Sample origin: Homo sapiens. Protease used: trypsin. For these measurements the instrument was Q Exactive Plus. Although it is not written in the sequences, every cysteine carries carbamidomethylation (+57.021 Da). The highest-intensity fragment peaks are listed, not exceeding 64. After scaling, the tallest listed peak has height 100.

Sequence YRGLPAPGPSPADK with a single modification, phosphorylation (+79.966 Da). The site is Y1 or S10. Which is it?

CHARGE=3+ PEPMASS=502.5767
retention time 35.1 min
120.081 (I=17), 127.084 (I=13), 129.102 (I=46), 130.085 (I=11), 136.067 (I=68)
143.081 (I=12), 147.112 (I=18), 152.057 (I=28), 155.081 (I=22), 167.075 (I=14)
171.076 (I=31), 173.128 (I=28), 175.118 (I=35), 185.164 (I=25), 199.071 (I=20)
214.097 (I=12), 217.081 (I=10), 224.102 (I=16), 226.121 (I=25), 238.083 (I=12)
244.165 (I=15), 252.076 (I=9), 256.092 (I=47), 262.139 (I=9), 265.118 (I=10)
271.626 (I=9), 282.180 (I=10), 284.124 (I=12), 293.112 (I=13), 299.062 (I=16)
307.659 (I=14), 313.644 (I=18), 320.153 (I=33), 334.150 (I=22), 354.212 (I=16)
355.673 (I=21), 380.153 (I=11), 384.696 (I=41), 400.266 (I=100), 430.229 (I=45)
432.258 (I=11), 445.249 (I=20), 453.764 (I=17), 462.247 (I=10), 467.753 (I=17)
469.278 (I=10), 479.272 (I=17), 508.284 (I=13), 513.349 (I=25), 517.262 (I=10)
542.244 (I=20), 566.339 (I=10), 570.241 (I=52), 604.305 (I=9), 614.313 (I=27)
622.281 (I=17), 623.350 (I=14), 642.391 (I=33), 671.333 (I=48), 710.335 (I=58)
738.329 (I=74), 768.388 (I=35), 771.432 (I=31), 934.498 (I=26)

With the modification on Y1 there is a fit to b4 at 570.241, y7 at 671.333 and b6 at 738.329; with it on S10 there is not. Y1 is the modified position, so the peptide reads Y(ph)RGLPAPGPSPADK.

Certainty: 99%
Fragment assignments: 129.102 -> y1-H2O; 130.085 -> y1-NH3; 147.112 -> y1; 262.139 -> y2; 282.180 -> internal LPA; 284.124 -> internal PAD; 307.659 -> y6++; 334.150 -> b5++; 384.696 -> y8++; 430.229 -> y4; 517.262 -> y5; 542.244 -> a4; 570.241 -> b4; 614.313 -> y6; 671.333 -> y7; 710.335 -> a6; 738.329 -> b6; 768.388 -> y8